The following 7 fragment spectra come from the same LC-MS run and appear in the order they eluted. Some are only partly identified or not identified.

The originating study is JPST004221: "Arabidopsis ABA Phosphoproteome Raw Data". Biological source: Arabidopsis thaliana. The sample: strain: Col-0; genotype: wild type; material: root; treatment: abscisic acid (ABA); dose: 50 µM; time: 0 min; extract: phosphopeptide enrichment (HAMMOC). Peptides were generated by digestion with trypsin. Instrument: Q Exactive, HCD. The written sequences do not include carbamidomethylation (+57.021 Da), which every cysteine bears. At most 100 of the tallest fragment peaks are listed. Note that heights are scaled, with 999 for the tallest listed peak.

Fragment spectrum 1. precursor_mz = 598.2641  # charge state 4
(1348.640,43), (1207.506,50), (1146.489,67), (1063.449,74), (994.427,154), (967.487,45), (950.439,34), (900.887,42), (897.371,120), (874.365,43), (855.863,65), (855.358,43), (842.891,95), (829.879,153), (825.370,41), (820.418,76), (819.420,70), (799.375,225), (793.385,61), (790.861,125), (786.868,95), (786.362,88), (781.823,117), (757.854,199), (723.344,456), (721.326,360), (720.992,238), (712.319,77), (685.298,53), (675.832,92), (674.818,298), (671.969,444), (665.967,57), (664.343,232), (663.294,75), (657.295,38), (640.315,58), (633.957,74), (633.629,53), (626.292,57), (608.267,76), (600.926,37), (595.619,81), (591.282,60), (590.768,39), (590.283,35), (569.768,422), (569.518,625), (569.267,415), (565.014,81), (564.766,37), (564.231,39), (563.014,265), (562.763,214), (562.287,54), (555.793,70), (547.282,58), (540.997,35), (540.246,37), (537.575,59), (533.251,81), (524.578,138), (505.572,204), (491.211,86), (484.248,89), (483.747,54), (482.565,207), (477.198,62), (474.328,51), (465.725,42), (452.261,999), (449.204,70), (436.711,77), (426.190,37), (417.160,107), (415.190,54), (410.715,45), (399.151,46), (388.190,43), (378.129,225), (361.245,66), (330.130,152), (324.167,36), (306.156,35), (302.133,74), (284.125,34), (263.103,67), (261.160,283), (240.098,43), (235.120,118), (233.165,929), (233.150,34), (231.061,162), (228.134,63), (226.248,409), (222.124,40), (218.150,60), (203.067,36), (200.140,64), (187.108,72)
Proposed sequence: LFDDVSTS(ph)PPASYHEPDPHAK [fairly confident, 95%]
Bond coverage: 12 of 20
Neutral mass: 2389.027 Da
Order not fixed by the main ion series: L1-F2, S6-S8, S12-Y13, P16-D17, P18-H19, A20-K21
Fragment assignments:
200.140,y2-H2O
218.150,y2
233.165,a2
261.160,b2
284.125,int. DVS-H2O
302.133,int. DVS
306.156,int. PHA
330.130,int. DDV
378.129,int. FDD
388.190,y7-H2O(2+)
417.160,int. DDVS
452.261,y4
465.725,y8(2+)
477.198,int. FDDV
482.565,y13(3+)
491.211,b4
562.287,a5
590.283,b5
590.768,y10(2+)
600.926,y16(3+)
626.292,y11(2+)
664.343,y6
674.818,y12(2+)
685.298,int. PASYHE
723.344,y13(2+)
757.854,y14-H3PO4(2+)
793.385,y7
900.887,y16(2+)
1348.640,y12

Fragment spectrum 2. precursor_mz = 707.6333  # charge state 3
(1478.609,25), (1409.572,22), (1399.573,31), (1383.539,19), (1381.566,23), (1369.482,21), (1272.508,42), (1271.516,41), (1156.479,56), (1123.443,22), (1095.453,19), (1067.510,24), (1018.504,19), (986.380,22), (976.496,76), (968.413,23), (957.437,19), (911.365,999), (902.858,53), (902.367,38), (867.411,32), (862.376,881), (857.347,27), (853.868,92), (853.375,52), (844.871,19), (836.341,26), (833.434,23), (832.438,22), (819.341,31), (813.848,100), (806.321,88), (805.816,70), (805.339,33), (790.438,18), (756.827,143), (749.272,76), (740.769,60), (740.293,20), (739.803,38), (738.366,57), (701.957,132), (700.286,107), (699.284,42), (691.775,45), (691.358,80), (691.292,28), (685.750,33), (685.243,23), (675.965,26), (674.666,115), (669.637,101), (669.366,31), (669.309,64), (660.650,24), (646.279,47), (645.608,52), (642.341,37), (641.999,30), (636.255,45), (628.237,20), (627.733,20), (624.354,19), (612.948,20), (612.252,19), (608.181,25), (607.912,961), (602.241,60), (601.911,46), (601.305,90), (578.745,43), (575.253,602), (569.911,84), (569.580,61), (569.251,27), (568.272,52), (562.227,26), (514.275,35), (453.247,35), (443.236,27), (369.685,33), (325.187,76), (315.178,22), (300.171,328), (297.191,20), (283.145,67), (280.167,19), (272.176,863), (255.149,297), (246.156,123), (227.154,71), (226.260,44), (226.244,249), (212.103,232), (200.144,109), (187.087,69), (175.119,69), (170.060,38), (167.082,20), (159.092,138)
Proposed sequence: WLPNIQDCEEHSAQS(ph)AR [confident, 99%]
Bond coverage: 11 of 16
Neutral mass: 2119.878 Da
Order not fixed by the main ion series: P3-N4, C8-E10, A13-S15
Fragment assignments:
159.092,W immonium
175.119,y1
212.103,int. PN
246.156,y2
272.176,a2
300.171,b2
315.178,y3-H3PO4
325.187,int. LPN
369.685,y7-H3PO4(2+)
443.236,y4-H3PO4
453.247,int. PNIQ
514.275,y5-H3PO4
568.272,int. PNIQD
578.745,y10-H3PO4(2+)
601.305,y6-H3PO4
607.912,y15(3+)
612.252,y5
624.354,b5
627.733,y10(2+)
628.237,y10(2+) isotope
636.255,y11-H3PO4(2+)
645.608,y16(3+)
685.243,y11(2+)
685.750,y11(2+) isotope
699.284,y6
700.286,y12-H3PO4(2+)
701.957,parent-NH3(3+)
738.366,y7-H3PO4
740.769,y12-NH3(2+)
749.272,y12(2+)
756.827,y13-H3PO4(2+)
805.816,y13(2+)
806.321,y13(2+) isotope
813.848,y14-H3PO4(2+)
836.341,y7
862.376,y15-H3PO4(2+)
867.411,y8-H3PO4
902.367,y15-H2O(2+)
902.858,y15-NH3(2+)
911.365,y15(2+)
1156.479,y10-H3PO4
1271.516,y11-H3PO4
1369.482,y11
1399.573,y12-H3PO4

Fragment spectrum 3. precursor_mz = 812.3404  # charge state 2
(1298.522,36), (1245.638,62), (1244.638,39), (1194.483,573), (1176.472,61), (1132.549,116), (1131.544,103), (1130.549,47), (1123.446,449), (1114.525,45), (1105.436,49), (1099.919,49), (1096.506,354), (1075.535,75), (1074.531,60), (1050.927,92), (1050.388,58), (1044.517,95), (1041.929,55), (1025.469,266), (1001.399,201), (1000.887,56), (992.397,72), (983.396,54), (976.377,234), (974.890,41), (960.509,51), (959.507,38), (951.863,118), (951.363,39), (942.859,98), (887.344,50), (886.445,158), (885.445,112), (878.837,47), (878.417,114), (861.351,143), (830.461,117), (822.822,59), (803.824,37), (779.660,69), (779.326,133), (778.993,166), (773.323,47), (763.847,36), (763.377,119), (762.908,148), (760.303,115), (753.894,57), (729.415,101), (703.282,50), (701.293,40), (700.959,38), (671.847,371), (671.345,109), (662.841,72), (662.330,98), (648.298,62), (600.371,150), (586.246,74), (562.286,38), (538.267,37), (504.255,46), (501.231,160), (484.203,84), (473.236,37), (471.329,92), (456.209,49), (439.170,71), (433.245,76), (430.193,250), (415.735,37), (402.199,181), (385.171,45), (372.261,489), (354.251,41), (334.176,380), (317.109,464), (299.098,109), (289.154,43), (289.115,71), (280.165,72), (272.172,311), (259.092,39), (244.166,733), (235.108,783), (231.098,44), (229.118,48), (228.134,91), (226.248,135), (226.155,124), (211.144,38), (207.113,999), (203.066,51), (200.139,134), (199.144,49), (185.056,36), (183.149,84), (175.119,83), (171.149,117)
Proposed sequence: DSNIAFDTGTYS(ph)PR [confident, 99%]
Bond coverage: 11 of 13
Neutral mass: 1622.666 Da
Order not fixed by the main ion series: D1-S2, T10-Y11
Fragment assignments:
175.119,y1
185.056,b2-H2O
203.066,b2
272.172,y2
289.115,a3
299.098,b3-H2O
317.109,b3
402.199,a4
430.193,b4
439.170,y3
473.236,a5
484.203,b5-NH3
501.231,b5
504.255,y4-H3PO4
648.298,b6
662.330,y6-H3PO4
703.282,y5
760.303,y6
763.377,y7-H3PO4
803.824,parent-NH3(2+)
861.351,y7
976.377,y8
1025.469,y9-H3PO4
1096.506,y10-H3PO4
1105.436,y9-H2O
1123.446,y9
1176.472,y10-H2O
1194.483,y10

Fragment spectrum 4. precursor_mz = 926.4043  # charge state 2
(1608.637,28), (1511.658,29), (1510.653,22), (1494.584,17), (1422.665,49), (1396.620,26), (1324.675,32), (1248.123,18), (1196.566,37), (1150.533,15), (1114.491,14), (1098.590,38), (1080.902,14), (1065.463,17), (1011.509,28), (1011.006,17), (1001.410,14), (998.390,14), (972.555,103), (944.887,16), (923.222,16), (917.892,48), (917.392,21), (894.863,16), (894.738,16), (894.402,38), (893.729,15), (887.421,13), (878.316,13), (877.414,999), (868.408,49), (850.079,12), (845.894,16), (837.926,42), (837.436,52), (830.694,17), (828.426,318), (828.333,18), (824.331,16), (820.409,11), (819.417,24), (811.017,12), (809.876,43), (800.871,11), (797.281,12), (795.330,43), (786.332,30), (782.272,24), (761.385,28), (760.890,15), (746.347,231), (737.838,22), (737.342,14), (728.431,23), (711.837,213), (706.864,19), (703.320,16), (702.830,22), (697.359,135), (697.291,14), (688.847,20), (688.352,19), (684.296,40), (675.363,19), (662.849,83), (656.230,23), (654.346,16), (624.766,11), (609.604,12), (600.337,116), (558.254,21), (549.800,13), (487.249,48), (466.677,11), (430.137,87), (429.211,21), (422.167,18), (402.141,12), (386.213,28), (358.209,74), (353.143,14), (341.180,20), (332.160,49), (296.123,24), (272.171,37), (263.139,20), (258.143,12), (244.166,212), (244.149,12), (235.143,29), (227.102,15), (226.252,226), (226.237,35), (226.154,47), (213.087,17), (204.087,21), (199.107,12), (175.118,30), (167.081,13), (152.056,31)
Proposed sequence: YVS(ph)PEGS(ph)PFKIENPK [confident, 99%]
Bond coverage: 9 of 14
Protein match: CASP-like protein 4A2 (At5g62820, Q501G6)
Neutral mass: 1850.794 Da
Order not fixed by the main ion series: Y1-V2, P4-E5, G6-S7, P8-F9, P14-K15
Fragment assignments:
199.107,int. PE-CO
226.154,y2-H2O
227.102,int. PE
235.143,a2
244.166,y2
263.139,b2
332.160,b3-H3PO4
341.180,y3-NH3
358.209,y3
402.141,a3
429.211,b4-H3PO4
430.137,b3
487.249,y4
549.800,y10-H3PO4(2+)
558.254,b5-H3PO4
600.337,y5
656.230,b5
662.849,y12-H3PO4(2+)
702.830,y12-H2O(2+)
703.320,y12-NH3(2+)
711.837,y12(2+)
728.431,y6
746.347,y13-H3PO4(2+)
782.272,b7-H3PO4
786.332,y13-H2O(2+)
795.330,y13(2+)
877.414,parent-H3PO4(2+)
917.392,parent-H2O(2+)
917.892,parent-NH3(2+)
972.555,y8
1098.590,y10-H3PO4
1196.566,y10
1324.675,y12-H3PO4
1396.620,b12-H3PO4
1422.665,y12
1494.584,b12
1510.653,b13-H3PO4
1511.658,b13-H3PO4 isotope
1608.637,b13

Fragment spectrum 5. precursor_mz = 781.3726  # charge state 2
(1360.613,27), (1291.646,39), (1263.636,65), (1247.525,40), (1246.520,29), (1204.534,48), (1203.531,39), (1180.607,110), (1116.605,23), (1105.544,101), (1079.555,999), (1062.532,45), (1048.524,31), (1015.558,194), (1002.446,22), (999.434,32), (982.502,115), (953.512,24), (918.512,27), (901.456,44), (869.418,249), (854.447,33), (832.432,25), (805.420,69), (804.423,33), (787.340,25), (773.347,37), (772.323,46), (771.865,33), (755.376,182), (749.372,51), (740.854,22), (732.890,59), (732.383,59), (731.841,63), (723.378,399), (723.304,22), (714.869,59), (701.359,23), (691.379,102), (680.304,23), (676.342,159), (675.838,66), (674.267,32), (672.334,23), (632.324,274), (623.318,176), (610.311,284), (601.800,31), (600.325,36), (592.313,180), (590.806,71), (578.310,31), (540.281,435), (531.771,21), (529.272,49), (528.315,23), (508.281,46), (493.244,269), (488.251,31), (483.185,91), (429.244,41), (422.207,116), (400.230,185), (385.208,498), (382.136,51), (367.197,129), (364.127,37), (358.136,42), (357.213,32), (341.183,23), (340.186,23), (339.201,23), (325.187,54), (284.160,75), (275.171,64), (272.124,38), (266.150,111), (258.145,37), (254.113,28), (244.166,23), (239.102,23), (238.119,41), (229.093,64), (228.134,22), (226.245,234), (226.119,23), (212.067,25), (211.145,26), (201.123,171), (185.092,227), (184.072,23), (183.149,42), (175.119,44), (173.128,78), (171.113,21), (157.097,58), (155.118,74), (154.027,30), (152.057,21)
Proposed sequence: LST(ph)TPLNYVAM(ox)QK [confident, 99%]
Bond coverage: 10 of 12
Neutral mass: 1560.731 Da
Order not fixed by the main ion series: L1-S2, Q12-K13
Fragment assignments:
171.113,int. VA
173.128,a2
183.149,int. PL-CO
201.123,b2
211.145,int. PL
228.134,int. LN
258.145,y2-NH3
275.171,y2
284.160,b3-H3PO4
325.187,int. PLN
364.127,b3-H2O
382.136,b3
385.208,b4-H3PO4
422.207,y3
429.244,y4-CH4SO
483.185,b4
488.251,int. PLNY
493.244,y4
508.281,y9-CH4SO(2+)
528.315,y5-CH4SO
531.771,y9-NH3(2+)
540.281,y9(2+)
590.806,y10(2+)
592.313,y5
632.324,y11-H3PO4(2+)
675.838,y12-H3PO4(2+)
691.379,y6-CH4SO
732.383,parent-H3PO4(2+)
732.890,parent-H3PO4(2+) isotope
749.372,parent-CH4SO(2+)
755.376,y6
805.420,y7-CH4SO
869.418,y7
982.502,y8
1015.558,y9-CH4SO
1062.532,y9-NH3
1079.555,y9
1116.605,y10-CH4SO
1180.607,y10
1263.636,y11-H3PO4

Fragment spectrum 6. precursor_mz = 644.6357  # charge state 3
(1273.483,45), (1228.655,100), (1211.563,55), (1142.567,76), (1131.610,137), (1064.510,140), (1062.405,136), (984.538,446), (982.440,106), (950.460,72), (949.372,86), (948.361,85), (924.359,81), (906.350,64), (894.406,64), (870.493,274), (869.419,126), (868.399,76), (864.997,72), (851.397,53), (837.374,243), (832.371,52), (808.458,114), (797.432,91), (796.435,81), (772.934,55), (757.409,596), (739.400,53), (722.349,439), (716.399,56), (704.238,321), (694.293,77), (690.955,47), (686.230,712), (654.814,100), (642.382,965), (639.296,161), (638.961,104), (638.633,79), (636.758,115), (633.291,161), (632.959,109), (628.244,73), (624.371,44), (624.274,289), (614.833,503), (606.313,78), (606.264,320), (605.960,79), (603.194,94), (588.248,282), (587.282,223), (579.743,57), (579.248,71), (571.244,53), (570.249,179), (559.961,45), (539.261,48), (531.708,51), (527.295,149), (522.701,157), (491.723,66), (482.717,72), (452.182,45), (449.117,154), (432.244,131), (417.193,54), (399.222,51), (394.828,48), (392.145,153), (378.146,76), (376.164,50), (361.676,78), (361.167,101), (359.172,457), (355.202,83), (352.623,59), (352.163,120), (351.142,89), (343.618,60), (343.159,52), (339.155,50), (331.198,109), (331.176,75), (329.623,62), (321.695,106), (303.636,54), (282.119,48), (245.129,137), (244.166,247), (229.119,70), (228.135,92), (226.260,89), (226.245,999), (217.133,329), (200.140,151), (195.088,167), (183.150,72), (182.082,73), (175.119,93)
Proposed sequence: GHSS(ph)PGTPFNIDPITSPK [fairly confident, 95%]
Bond coverage: 14 of 17
Neutral mass: 1930.885 Da
Order not fixed by the main ion series: G1-H2, P5-G6, P17-K18
Fragment assignments:
195.088,b2
200.140,int. NI-CO
217.133,int. PF-CO
228.135,int. NI
229.119,int. ID
244.166,y2
245.129,int. PF
282.119,b3
303.636,b7-H3PO4(2+)
321.695,y6(2+)
331.198,y3
343.159,int. NID
343.618,b7-H2O(2+)
351.142,b4-H3PO4
352.163,b8-H3PO4(2+)
352.623,b7(2+)
359.172,int. PFN
392.145,b8-H2O(2+)
399.222,int. PITS
432.244,y4
449.117,b4
482.717,b10-H3PO4(2+)
522.701,b10-H2O(2+)
531.708,b10(2+)
539.261,b11-H3PO4(2+)
579.248,b11-H2O(2+)
587.282,int. PFNID
588.248,b11(2+)
603.194,b6
606.264,b7-H3PO4
606.313,y11-NH3(2+)
614.833,y11(2+)
624.371,y6-H2O
636.758,b12-H2O(2+)
638.633,parent-H2O(3+)
638.961,parent-NH3(3+)
639.296,parent-NH3(3+) isotope
642.382,y6
686.230,b7-H2O
694.293,b13(2+)
704.238,b7
739.400,y7-H2O
757.409,y7
870.493,y8
948.361,b9
949.372,b9 isotope
984.538,y9
1062.405,b10
1131.610,y10
1228.655,y11
1273.483,b12-NH3

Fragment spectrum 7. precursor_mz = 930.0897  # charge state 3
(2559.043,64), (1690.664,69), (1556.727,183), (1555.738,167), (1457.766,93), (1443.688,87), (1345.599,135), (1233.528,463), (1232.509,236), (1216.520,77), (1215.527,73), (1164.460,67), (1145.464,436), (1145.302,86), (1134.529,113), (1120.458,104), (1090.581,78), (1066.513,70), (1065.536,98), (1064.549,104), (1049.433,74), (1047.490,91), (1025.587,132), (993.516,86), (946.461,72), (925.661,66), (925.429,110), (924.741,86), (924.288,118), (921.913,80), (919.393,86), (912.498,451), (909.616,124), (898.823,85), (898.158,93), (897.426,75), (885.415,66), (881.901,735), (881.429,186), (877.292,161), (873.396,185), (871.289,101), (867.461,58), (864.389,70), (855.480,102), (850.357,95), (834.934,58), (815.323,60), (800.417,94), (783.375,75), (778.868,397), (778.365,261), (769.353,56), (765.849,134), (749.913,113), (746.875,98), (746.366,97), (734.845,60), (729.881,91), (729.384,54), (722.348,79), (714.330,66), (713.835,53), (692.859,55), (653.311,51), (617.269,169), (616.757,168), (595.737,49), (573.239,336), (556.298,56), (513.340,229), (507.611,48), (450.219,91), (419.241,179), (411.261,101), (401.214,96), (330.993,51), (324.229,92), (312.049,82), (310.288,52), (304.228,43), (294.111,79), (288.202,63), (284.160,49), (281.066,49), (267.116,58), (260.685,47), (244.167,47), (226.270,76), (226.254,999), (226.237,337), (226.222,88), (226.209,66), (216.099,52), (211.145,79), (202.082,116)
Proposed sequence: NSENSAASSASNLPILSPS(ph)SSGSLSSEK [tentative, 50%]; or NSENSAASSASNLPILSPSSSGS(ph)LSSEK [doubtful, 15%]; or NSENSAASSASNLPILSPSSS(ph)GSLSSEK [doubtful, 10%]; or NSENSAASSASNLPILSPSS(ph)SGSLSSEK [doubtful, 5%]
Too few site-determining ions to place the modification firmly.
Neutral mass: 2787.247 Da
Fragment assignments for the first candidate:
202.082,b2
324.229,int. LPI
411.261,int. PILS
450.219,y4
573.239,y11(2+)
616.757,y12(2+)
729.384,y15-H3PO4(2+)
729.881,y15-H3PO4(2+) isotope
769.353,y15-H2O(2+)
778.365,y15(2+)
778.868,y15(2+) isotope
864.389,y9-NH3
881.429,y9
897.426,parent-H3PO4(3+)
919.393,b10
1047.490,y11-H3PO4
1120.458,b12
1134.529,y12-H3PO4
1145.464,y11
1215.527,b13-H2O
1216.520,b13-NH3
1232.509,y12
1233.528,b13
1345.599,y13
1443.688,b15
1457.766,y15-H3PO4
1555.738,y15
1556.727,b16